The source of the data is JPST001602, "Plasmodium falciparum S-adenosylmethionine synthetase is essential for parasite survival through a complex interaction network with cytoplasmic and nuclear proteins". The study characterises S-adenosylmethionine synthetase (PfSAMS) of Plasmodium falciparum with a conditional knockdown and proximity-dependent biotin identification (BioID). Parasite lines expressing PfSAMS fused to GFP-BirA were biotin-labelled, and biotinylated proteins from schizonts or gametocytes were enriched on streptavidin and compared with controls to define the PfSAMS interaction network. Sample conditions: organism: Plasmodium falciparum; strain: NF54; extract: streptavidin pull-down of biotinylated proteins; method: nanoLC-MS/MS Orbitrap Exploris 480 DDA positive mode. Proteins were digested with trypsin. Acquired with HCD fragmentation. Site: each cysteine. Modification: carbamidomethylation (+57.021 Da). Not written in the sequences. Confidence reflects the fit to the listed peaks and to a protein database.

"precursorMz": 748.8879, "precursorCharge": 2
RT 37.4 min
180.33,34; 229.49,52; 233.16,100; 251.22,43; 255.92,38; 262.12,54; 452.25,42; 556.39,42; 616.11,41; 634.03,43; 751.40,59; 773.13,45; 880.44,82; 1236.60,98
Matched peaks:
- a2, 233.16
- internal FN, 262.12
- y4, 452.25
- y7, 751.40
- y8, 880.44
- y11, 1236.60
Sequence: IFNELEALDFSAK
Estimated confidence: strong
Alternatives: n/a
Chemical formula: C69H105N15O22; Calculated mass: 1495.7559 Da; Matched intensity: 56%; Observed mass: 1495.761 Da; Order not fixed by the main ion series: I1-F2, N3-L5, A7-D9, F10-K13